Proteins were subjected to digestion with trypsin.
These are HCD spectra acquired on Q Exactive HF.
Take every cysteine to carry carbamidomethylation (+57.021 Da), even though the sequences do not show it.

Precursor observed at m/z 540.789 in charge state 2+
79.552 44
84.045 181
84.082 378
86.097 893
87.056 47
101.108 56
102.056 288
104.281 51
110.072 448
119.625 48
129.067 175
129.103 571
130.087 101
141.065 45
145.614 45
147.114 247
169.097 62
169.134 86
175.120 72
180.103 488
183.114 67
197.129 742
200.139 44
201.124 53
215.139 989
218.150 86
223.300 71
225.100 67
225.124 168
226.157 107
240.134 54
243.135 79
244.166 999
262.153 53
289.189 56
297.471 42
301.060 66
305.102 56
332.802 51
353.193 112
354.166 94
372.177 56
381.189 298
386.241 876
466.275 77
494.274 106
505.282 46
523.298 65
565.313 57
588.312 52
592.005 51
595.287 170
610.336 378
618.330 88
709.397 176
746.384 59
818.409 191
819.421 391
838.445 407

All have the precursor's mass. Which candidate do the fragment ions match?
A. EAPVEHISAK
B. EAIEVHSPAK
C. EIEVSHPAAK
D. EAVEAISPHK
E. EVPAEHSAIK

Choice C (EIEVSHPAAK). Ion matches (b and y): 2 for A, 2 for B, 11 for C, 1 for D and 1 for E.

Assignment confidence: almost certain
Peak annotations:
ion	m/z
E-H2O immonium	84.05
K-NH3 immonium	84.08
L/I immonium	86.10
K immonium	101.11
a1	102.06
H immonium	110.07
y1-H2O	129.10
y1-NH3	130.09
y1	147.11
internal-PA	169.10
y2-H2O	200.14
y2-NH3	201.12
a2	215.14
y2	218.15
internal-SH	225.10
b2-H2O	225.12
internal-PAA	240.13
b2	243.14
y5^2+	262.15
y3	289.19
b3-H2O	354.17
b3	372.18
y4	386.24
y5	523.30
y6	610.34
y7	709.40
y8	838.45